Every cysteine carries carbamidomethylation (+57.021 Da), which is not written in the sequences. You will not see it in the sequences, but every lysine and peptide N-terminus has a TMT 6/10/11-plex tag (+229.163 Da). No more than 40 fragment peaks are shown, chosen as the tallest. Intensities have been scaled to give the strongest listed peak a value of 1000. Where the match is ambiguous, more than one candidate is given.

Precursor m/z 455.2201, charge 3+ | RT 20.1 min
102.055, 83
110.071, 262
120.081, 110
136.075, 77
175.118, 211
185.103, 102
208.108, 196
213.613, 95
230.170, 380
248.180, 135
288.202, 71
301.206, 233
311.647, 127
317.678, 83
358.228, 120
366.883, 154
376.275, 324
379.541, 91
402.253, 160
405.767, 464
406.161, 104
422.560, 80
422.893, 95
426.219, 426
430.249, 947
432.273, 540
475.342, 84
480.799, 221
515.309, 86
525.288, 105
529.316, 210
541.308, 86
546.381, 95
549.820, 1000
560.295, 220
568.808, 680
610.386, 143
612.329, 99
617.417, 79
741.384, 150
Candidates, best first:
1) QWS(ph)QVGHGR 99%
Mods: phosphorylation on S3
Molecular formula: C53[13C]4H88N18[15N]O18P
Calculated mass: 1362.6397 Da
Share of listed intensity explained: 23%
Bond coverage: 5 of 8
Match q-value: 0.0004
Neutral mass: 1362.638 Da
Assigned peaks:
* 175.118 = y1 +R
* 185.103 = y3^2 +HG
* 426.219 = y4 +G
* 213.613 = y4^2
* 525.288 = y5 +V
* 358.228 = b1 +Q
* 741.384 = b4-H3PO4
* 422.560 = parent-H3PO4^3
* 110.071 = imm(H)
* 230.170 = cleaved tag
* 422.893 = parent-H3PO4^3+i

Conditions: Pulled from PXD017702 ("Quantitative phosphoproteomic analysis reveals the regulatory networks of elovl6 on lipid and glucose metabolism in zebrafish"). The sample was prepared from Danio rerio. Experimental condition: material: liver; extract: IMAC phosphopeptide enrichment; tmt mix: wild type and elovl6 knockout livers. The protein sample was treated with trypsin for digestion. Acquisition: HCD on Q Exactive Plus.